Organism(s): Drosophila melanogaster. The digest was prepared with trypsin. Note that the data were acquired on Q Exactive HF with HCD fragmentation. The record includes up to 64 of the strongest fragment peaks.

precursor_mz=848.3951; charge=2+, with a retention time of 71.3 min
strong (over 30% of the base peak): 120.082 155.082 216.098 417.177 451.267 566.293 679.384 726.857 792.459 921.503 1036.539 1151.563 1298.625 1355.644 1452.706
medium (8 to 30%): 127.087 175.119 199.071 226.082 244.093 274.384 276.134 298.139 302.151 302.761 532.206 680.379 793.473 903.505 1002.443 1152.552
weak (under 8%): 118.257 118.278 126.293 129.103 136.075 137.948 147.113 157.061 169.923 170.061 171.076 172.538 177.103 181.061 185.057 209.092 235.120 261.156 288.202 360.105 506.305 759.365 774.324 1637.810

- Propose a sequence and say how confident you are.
    NEPGFDDELLDYIR: secure

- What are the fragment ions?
  y1 +R 175.119, y2 +I 288.202, y3 +Y 451.267, y4 +D 566.293, y5 +L 679.384, y6 +L 792.459, y7 +E 921.503, y8 +D 1036.539, y9 +D 1151.563, y10 +F 1298.625, y11 +G 1355.644, y12 +P 1452.706, y12++ 726.857, b2 +NE 244.093, y7-H2O 903.505, b2-H2O 226.082, a2 216.098, internal PG-CO 127.087, internal PG 155.082, internal PGF 302.151, internal DDE 360.105, internal PGFD 417.177, internal PGFDD 532.206, F immonium 120.082, Y immonium 136.075

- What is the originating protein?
  SD16468p2 (CG4975-RB, Q8MRX2), residues 302 to 315.

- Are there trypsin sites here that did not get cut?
  No missed sites.

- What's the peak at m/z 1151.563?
  At m/z 1151.563: y9, corresponding to the last 9 residues (DDELLDYIR), charge 1+.